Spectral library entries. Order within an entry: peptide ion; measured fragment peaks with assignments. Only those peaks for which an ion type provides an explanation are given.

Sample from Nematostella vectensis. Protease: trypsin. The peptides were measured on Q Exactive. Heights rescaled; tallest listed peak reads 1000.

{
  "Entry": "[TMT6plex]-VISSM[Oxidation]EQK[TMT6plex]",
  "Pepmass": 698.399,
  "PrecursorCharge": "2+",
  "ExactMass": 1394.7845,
  "msms": {"230.169": [1000, "intact tag"],"329.237": [765, "b1"],"1003.558": [504, "y7-CH4SO"],"301.242": [482, "a1"],"890.475": [380, "y6-CH4SO"],"442.321": [351, "b2"],"376.274": [226, "y1"],"504.333": [217, "y2"],"803.442": [172, "y5-CH4SO"],"529.353": [142, "b3"],"414.326": [132, "a2"],"828.464": [125, "b6-CH4SO"],"633.375": [124, "y3"],"588.390": [109, "a4"],"716.411": [107, "y4-CH4SO"],"616.385": [102, "b4"],"954.474": [80, "y6"],"956.521": [75, "b7-CH4SO"],"1067.557": [69, "y7"]}
}
Estimated confidence: 99%

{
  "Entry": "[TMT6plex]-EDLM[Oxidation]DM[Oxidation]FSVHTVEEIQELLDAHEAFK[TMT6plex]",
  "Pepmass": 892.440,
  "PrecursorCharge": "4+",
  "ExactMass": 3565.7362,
  "msms": {"110.071": [1000, "immonium H"],"594.379": [507, "y3"],"723.421": [442, "y4"],"860.481": [414, "y5"],"523.342": [261, "y2"],"931.515": [234, "y6"],"376.274": [234, "y1"],"1046.543": [198, "y7"],"849.382": [183, "b5"],"1924.842": [138, "b14"],"120.080": [134, "immonium F"],"1159.627": [128, "y8"],"785.385": [128, "b5-CH4SO"],"474.238": [124, "b2"],"230.169": [121, "intact tag"],"1860.843": [117, "b14-CH4SO"],"209.102": [109, "AH internal"],"239.113": [106, "HT internal"],"996.417": [90, "b6"],"258.107": [86, "QE internal"],"2238.153": [80, "y17"],"267.107": [77, "HE internal"],"734.358": [73, "b4"],"1272.710": [72, "y9"],"1503.691": [66, "b11-CH4SO"],"101.071": [66, "immonium Q"],"2220.140": [65, "y17-H2O"],"338.144": [64, "AHE internal"],"102.055": [63, "immonium E"],"371.191": [62, "EIQ internal"],"1265.587": [61, "b9-CH4SO"],"1166.518": [60, "b8-CH4SO"],"1900.977": [58, "y14"],"1973.928": [57, "b15-CH4SO"],"587.322": [55, "b3"],"2000.046": [54, "y15"],"2037.930": [54, "b15"],"2101.094": [53, "y16"],"1402.642": [52, "b10-CH4SO"],"2231.025": [52, "b17-CH4SO"],"1731.802": [51, "b13-CH4SO"],"1795.798": [51, "b13"],"705.411": [44, "y4-H2O"],"1567.687": [44, "b11"],"1401.753": [44, "y10"],"733.825": [42, "b10^2"],"359.211": [41, "b1"],"1230.517": [41, "b8"],"181.108": [40, "AH-CO internal"],"2295.027": [40, "b17"],"932.420": [39, "b6-CH4SO"],"1512.787": [38, "y11-NH3"],"201.123": [37, "TV internal"],"1771.935": [36, "y13"],"1549.673": [35, "b11-H2O"],"1329.584": [35, "b9"],"229.117": [35, "DL internal"],"242.149": [31, "IQ internal"],"263.068": [31, "M[Oxidation]D internal"],"459.207": [30, "TVEE internal"],"446.243": [30, "a2"],"1642.892": [30, "y12"],"1648.745": [30, "b12-H2O"],"1212.506": [29, "b8-H2O"],"173.128": [27, "TV-CO internal"],"2165.990": [27, "b16"],"237.134": [26, "VH internal"],"2101.979": [26, "b16-CH4SO"],"324.129": [25, "DAH internal"],"221.102": [23, "HT-H2O internal"],"1666.758": [22, "b12"],"338.181": [22, "VHT internal"],"1079.490": [21, "b7-CH4SO"],"320.134": [21, "AHE-H2O internal"],"453.171": [21, "DAHE internal"],"559.327": [20, "a3"]}
}
Estimated confidence: 99%

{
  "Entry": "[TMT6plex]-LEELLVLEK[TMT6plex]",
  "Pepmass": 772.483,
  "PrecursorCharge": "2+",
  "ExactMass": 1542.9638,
  "msms": {"230.167": [1000, "intact tag"],"827.497": [445, "b5"],"714.414": [359, "b4"],"601.331": [355, "b3"],"376.271": [338, "y1"],"926.564": [324, "b6"],"618.394": [300, "y3"],"472.290": [258, "b2"],"343.250": [255, "b1"],"717.461": [209, "y4"],"505.312": [193, "y2"],"315.255": [183, "a1"],"830.544": [161, "y5"],"1039.646": [130, "b7"],"943.626": [121, "y6"],"1168.687": [91, "b8"],"1072.667": [86, "y7"],"573.337": [78, "a3"],"763.479": [75, "prec-H2O^2"],"444.296": [62, "a2"],"686.421": [50, "a4"],"799.502": [42, "a5"],"372.171": [33, "EEL internal"],"898.569": [26, "a6"],"259.089": [22, "EE internal"],"243.131": [20, "EL internal"],"1183.703": [19, "y8-H2O"],"487.305": [19, "y2-H2O"],"102.054": [18, "immonium E"],"485.254": [17, "EELL internal"]}
}
Estimated confidence: 99%

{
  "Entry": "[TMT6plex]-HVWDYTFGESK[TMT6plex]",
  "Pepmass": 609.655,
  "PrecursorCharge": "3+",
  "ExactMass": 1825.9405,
  "msms": {"767.401": [1000, "b4"],"120.081": [616, "immonium F"],"649.369": [572, "y4"],"136.075": [452, "immonium Y"],"463.306": [396, "y2"],"466.296": [352, "b2"],"230.169": [327, "intact tag"],"367.228": [302, "b1"],"376.274": [254, "y1"],"1013.501": [239, "b6-H2O"],"796.437": [230, "y5"],"652.375": [209, "b3"],"159.091": [167, "immonium W"],"930.464": [159, "b5"],"592.348": [150, "y3"],"902.469": [107, "a5"],"221.128": [102, "TF-CO internal"],"1031.511": [79, "b6"],"102.055": [75, "immonium E"],"624.380": [64, "a3"],"110.071": [58, "immonium H"],"302.112": [57, "WD internal"],"205.096": [56, "FG internal"],"897.485": [55, "y6"],"251.102": [54, "DY-CO internal"],"574.338": [46, "y3-H2O"],"339.233": [36, "a1"],"438.301": [35, "a2"],"247.107": [32, "YT-H2O internal"],"187.071": [31, "GE internal"],"159.076": [29, "GE-CO internal"],"177.102": [27, "FG-CO internal"],"249.122": [24, "TF internal"],"375.199": [23, "b4-H2O^2"],"265.117": [20, "YT internal"],"237.122": [18, "YT-CO internal"],"445.295": [17, "y2-H2O"],"1003.515": [16, "a6"],"306.144": [15, "TFG internal"],"334.138": [15, "FGE internal"],"778.429": [15, "y5-H2O"],"279.096": [14, "DY internal"]}
}
Estimated confidence: 99%

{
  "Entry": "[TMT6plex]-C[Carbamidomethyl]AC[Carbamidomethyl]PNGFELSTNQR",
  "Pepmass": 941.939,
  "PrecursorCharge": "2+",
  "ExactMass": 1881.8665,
  "msms": {"230.169": [1000, "intact tag"],"621.266": [529, "b3"],"390.199": [504, "b1"],"175.118": [374, "y1"],"593.271": [328, "a3"],"461.237": [312, "b2"],"362.204": [300, "a1"],"1262.606": [266, "y11"],"718.382": [153, "y6"],"433.242": [139, "a2"],"889.382": [129, "b6"],"120.080": [124, "immonium F"],"158.092": [115, "y1-NH3"],"1165.489": [115, "b8"],"112.087": [103, "immonium R-NH3"],"832.362": [83, "b5"],"286.149": [76, "y2-NH3"],"1036.444": [73, "b7"],"101.071": [73, "immonium Q"],"1051.509": [64, "y9"],"303.176": [57, "y2"],"133.042": [56, "immonium C(cam)"],"1422.628": [55, "y12"],"102.055": [55, "immonium E"],"400.193": [53, "y3-NH3"],"1008.448": [53, "a7"],"417.219": [50, "y3"],"1278.575": [40, "b9"],"847.422": [40, "y7"],"518.267": [36, "y4"]}
}
Estimated confidence: 99%